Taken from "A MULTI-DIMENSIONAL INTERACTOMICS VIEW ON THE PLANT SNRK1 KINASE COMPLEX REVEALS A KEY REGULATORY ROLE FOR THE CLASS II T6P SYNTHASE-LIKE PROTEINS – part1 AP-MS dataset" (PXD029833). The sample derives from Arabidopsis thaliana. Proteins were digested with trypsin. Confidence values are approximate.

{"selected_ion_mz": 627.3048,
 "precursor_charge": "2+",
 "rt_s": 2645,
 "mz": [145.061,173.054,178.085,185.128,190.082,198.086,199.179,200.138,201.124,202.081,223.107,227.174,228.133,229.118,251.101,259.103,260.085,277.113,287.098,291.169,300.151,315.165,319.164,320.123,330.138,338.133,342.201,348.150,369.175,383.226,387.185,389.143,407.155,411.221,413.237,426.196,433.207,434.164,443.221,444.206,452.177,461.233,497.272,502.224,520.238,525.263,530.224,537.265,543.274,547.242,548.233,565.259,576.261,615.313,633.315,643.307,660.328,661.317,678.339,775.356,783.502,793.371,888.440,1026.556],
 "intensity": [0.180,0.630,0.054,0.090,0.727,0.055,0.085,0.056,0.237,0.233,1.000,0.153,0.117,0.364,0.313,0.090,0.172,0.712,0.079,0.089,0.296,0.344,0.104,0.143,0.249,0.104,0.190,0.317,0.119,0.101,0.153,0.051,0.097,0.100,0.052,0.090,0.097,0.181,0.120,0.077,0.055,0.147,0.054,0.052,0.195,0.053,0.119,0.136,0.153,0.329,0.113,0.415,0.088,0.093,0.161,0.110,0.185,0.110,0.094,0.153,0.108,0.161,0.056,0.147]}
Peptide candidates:
1) SYSNLLDLASGN [99%]
Monoisotopic mass: 1252.5935 Da; Share of listed intensity explained: 75%; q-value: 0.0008; Source protein: Alpha,alpha-trehalose-phosphate synthase [UDP-forming] 5 (TPS5, O23617); Taxon: Arabidopsis thaliana; Precursor neutral mass: 1252.595 Da; Termini: one end was not made by the enzyme; Residues whose order the peaks leave open: S1-Y2, G11-N12
Marked peaks:
y2+ 190.082
y3+ 277.113
y4+ 348.150
y5+ 461.233
y6+ 576.261
b2+ 251.101
b3+ 338.133
b4+ 452.177
b5+ 565.259
b6+ 678.339
b7+ 793.371
y2-NH3+ 173.054
y3-H2O+ 259.103
y3-NH3+ 260.085
y4-H2O+ 330.138
y5-H2O+ 443.221
y5-NH3+ 444.206
b3-H2O+ 320.123
b4-H2O+ 434.164
b5-NH3+ 548.233
b6-H2O+ 660.328
b6-NH3+ 661.317
b7-H2O+ 775.356
b8-H2O+ 888.440
a2+ 223.107
a5+ 537.265
internal-SG 145.061
internal-LA 185.128
internal-LL-CO 199.179
internal-NL-CO 200.138
internal-LD-CO 201.124
internal-SN 202.081
internal-LL 227.174
internal-NL 228.133
internal-LD 229.118
internal-SNL 315.165
internal-LLD 342.201
internal-DLAS 387.185
internal-LDLA 413.237